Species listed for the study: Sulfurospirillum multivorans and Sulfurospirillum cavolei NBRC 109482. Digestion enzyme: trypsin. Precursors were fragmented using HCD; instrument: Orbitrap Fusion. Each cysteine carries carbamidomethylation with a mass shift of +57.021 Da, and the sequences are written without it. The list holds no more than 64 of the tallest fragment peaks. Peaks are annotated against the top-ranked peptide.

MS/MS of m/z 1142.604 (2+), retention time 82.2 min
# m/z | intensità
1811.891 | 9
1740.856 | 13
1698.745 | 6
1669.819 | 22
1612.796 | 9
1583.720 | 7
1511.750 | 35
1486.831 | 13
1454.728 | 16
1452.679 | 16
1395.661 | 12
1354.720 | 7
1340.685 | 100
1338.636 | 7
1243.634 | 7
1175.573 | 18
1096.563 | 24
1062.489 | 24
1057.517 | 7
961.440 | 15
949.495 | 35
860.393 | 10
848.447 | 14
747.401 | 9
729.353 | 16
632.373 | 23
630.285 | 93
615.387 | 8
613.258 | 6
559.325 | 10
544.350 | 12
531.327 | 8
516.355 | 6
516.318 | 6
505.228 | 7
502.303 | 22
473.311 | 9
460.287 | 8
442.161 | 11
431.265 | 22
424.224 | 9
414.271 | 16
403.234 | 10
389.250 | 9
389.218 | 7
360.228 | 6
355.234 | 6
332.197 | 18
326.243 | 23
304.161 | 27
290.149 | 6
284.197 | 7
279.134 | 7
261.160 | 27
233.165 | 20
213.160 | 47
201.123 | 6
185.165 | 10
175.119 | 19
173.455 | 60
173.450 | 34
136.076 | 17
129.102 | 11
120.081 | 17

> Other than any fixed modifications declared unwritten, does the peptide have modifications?
No, none to report.

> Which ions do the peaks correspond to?
| m/z | ion |
|---|---|
| 175.119 | y1 |
| 389.250 | y3 |
| 460.287 | y4 |
| 531.327 | y5 |
| 632.373 | y6 |
| 747.401 | y7 |
| 848.447 | y8 |
| 949.495 | y9 |
| 1096.563 | y10 |
| 1243.634 | y11 |
| 1340.685 | y12 |
| 1454.728 | y13 |
| 1511.750 | y14 |
| 1612.796 | y15 |
| 1669.819 | y16 |
| 1740.856 | y17 |
| 1811.891 | y18 |
| 213.160 | b2 |
| 326.243 | b3 |
| 473.311 | b4 |
| 544.350 | b5 |
| 615.387 | b6 |
| 185.165 | a2 |
| 516.355 | a5 |
| 233.165 | int(IF-CO) |
| 261.160 | int(IF) |
| 290.149 | int(FAA) |
| 332.197 | int(IFA) |
| 360.228 | int(VIF) |
| 403.234 | int(IFAA) |
| 431.265 | int(VIFA) |
| 120.081 | imm(F) |

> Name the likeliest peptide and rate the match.
IVIFAAGTGNPFFTTDTAATLR, probability 99%